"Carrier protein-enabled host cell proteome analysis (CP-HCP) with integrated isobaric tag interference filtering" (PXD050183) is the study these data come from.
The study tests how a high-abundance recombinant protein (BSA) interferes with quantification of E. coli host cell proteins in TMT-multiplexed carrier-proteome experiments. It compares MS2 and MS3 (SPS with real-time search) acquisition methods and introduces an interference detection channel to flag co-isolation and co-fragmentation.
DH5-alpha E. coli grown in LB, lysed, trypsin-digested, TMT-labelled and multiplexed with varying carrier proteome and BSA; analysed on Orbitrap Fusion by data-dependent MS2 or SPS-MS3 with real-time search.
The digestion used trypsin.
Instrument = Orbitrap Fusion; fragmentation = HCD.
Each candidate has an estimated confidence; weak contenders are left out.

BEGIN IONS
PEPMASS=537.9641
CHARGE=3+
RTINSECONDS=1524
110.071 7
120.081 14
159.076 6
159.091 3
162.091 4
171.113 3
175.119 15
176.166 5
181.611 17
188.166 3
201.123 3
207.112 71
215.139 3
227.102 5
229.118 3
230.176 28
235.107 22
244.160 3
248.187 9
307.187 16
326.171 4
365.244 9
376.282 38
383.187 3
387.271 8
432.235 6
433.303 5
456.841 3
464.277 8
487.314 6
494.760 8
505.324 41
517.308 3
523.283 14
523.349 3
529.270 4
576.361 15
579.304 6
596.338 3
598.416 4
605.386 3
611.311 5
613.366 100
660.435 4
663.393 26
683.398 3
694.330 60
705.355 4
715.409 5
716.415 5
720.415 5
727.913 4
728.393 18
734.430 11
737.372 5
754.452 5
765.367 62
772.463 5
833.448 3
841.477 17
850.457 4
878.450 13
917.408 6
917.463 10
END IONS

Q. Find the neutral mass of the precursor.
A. From (m/z − 1.00728) × 3 we get 1610.870 Da.

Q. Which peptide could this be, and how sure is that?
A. (tmt)-DSFDALASAEK(tmt)
Confidence: 99%

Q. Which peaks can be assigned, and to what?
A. 120.081 F immonium, 244.160 y2-H2O^2, 376.282 y1, 432.235 b2, 487.314 y2-H2O, 505.324 y2, 576.361 y3, 579.304 b3, 663.393 y4, 694.330 b4, 716.415 y5-H2O, 734.430 y5, 737.372 a5, 765.367 b5, 850.457 a6, 878.450 b6

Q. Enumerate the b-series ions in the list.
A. b2, b3, b4, b5 and b6.

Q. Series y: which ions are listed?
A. y1, y2, y3, y4 and y5.